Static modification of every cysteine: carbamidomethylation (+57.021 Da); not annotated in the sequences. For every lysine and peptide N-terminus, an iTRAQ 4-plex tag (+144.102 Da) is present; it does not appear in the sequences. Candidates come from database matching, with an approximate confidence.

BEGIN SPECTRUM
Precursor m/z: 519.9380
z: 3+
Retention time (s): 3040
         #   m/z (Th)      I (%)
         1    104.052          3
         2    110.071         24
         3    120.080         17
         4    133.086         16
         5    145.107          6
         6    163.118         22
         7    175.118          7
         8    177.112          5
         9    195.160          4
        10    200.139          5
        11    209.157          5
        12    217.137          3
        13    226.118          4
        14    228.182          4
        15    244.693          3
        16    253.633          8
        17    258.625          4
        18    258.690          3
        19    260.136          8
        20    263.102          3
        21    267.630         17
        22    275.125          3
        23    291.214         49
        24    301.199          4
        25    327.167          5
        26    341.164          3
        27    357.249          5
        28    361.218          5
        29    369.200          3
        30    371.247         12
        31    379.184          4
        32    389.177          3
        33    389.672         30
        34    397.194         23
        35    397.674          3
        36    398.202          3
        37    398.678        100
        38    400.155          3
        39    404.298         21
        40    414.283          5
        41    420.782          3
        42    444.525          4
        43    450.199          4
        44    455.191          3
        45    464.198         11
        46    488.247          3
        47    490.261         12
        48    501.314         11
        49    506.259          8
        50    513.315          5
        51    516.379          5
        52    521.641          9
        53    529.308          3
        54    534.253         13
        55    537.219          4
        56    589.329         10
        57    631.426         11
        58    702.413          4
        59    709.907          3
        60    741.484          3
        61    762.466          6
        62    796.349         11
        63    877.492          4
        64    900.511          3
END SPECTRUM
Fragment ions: 398.68 = b5++ | 291.21 = y1 | 389.67 = b5-H2O++ | 110.07 = H immonium | 397.19 = b2 | 404.30 = y2 | 267.63 = b3++ | 120.08 = F immonium | 534.25 = b3 | 796.35 = b5 | 631.43 = y4 | 464.20 = b6++ | 501.31 = y3-NH3 | 260.14 = b1 | 506.26 = a3 | 145.11 = whole tag | 762.47 = y5 | 537.22 = int(HHFD) | 258.63 = b3-H2O++ | 877.49 = y6 | 379.18 = b2-H2O | 400.16 = int(HFD) | 341.16 = b4++ | 263.10 = int(FD) | 398.20 = b2 isotope | 369.20 = a2 | 275.13 = int(HH) | 104.05 = M immonium | 455.19 = b6-H2O++
Match: DHHFDMINIK
Conf.: 99%
Mods: only the fixed ones
Backbone bonds with an ion: 8 of 9
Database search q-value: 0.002
Source protein: NADH dehydrogenase [ubiquinone] 1 alpha subcomplex assembly factor 4 (NDUFAF4, Q9P032)
Measured neutral mass: 1556.792 Da
Order not shown by the fragments: I7-N8

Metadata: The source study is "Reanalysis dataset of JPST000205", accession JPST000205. Origin (species): Homo sapiens. Conditions of this sample: strain: HCT116; material: cells; health: colorectal cancer; itraq mix: metastatic clone (116, 117) vs non-metastatic parent clone (114, 115). Proteolytic enzyme: trypsin. The mass spectrometer used for acquisition was LTQ Orbitrap Velos.